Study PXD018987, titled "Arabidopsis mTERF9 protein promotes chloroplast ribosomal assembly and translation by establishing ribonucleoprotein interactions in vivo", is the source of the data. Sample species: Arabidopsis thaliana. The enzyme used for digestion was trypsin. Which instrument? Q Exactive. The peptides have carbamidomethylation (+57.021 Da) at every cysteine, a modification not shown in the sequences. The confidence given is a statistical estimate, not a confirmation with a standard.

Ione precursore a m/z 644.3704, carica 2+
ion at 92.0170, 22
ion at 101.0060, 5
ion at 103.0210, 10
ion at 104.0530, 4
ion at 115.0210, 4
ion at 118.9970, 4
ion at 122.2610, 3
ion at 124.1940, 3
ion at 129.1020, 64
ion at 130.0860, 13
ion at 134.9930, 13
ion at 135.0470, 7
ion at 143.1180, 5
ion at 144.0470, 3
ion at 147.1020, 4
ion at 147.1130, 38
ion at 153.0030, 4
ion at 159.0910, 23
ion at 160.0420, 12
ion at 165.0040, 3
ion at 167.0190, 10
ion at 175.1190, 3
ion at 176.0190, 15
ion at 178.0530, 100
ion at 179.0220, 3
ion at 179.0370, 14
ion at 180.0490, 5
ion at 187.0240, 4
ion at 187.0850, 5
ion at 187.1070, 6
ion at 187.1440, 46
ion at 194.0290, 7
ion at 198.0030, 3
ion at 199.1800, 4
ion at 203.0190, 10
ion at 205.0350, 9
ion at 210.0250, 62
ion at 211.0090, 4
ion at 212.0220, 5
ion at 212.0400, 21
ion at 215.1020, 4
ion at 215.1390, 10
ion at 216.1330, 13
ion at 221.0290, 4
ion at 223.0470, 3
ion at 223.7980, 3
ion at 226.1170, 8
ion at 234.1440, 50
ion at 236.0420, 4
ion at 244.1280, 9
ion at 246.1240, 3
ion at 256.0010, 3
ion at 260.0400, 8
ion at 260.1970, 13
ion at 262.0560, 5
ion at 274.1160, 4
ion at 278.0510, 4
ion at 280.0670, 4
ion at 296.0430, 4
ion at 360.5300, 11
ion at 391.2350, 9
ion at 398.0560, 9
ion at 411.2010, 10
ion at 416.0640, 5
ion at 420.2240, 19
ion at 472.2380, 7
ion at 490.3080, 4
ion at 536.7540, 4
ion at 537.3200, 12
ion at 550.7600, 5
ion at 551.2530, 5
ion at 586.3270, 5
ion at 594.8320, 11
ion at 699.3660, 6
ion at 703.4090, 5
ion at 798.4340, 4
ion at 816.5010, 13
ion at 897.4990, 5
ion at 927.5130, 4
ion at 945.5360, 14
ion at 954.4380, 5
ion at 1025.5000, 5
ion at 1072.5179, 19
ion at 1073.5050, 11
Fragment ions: {"147.1130": "y1", "260.1970": "y2", "391.2350": "y3", "490.3080": "y4", "703.4090": "y6", "816.5010": "y7", "945.5360": "y8", "537.3200": "y9²⁺", "594.8320": "y10²⁺", "215.1020": "b2", "472.2380": "b4", "699.3660": "b6", "798.4340": "b7", "897.4990": "b8", "129.1020": "y1-H2O", "130.0860": "y1-NH3", "586.3270": "y10-NH3²⁺", "187.1070": "a2", "104.0530": "imm. M"}
Hits:
- VDKELNVVMIK: 99%
Formula: C57H102N14O17S
Calculated monoisotopic mass: 1286.7268 Da
Precursor mass error: -0.4 ppm
Explained intensity: 25%
Bond coverage: 10 of 10
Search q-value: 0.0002